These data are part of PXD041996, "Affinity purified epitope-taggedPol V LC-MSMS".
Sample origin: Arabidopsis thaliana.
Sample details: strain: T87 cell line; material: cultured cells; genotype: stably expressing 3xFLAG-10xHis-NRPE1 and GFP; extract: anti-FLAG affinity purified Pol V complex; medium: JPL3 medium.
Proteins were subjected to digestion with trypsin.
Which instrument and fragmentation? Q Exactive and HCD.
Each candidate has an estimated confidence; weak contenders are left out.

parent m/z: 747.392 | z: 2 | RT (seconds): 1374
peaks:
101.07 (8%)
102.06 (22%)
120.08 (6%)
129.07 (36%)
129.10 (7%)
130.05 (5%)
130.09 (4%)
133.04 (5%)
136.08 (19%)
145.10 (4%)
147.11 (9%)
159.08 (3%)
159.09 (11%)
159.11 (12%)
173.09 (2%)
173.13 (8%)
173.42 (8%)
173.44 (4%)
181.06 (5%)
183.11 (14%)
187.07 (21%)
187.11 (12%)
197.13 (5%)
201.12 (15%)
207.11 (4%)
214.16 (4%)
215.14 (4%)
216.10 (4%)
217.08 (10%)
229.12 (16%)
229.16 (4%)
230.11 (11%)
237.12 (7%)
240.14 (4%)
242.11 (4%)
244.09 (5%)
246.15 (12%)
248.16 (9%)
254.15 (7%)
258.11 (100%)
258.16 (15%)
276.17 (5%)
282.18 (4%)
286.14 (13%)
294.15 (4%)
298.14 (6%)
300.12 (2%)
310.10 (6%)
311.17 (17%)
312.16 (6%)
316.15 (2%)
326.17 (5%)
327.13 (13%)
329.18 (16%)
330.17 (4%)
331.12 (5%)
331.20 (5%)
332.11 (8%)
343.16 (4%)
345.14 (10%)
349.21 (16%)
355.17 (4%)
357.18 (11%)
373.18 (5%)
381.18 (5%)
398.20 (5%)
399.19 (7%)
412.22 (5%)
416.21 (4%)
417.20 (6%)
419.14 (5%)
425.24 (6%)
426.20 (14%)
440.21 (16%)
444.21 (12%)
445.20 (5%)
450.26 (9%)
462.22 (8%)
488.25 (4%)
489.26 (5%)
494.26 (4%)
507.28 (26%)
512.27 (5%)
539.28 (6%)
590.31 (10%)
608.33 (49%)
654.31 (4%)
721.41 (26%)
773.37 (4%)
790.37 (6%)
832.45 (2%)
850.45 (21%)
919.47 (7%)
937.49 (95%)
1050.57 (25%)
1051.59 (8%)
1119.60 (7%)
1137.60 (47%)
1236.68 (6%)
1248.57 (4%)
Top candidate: AGEVSISEITGTTTK (0.99)
Calculated mass: 1492.7621 Da
Intensity explained: 70%
Neutral mass: 1492.769 Da
Order not fixed by the main ion series: A1-G2
Peaks accounted for:
101.07,a2
102.06,Imm-E
129.07,b2
129.10,y1-H2O
130.09,y1-NH3
147.11,y1
159.08,internal TG
159.11,internal VS-CO
173.13,internal SI-CO
183.11,internal SI-H2O
187.07,internal GE
187.11,internal VS
197.13,internal IT-H2O
201.12,internal SI
215.14,internal IT
217.08,internal SE
229.12,internal EV
230.11,a3
248.16,y2
258.11,b3
286.14,internal GEV
312.16,internal ISE-H2O
329.18,a4
330.17,internal ISE
331.20,y3-H2O
349.21,y3
357.18,b4
416.21,a5
417.20,internal SISE
426.20,b5-H2O
444.21,b5
450.26,y4
489.26,y5-H2O
507.28,y5
539.28,b6-H2O
590.31,y6-H2O
608.33,y6
721.41,y7
773.37,b8
832.45,y8-H2O
850.45,y8
919.47,y9-H2O
937.49,y9
1050.57,y10
1119.60,y11-H2O
1137.60,y11
1236.68,y12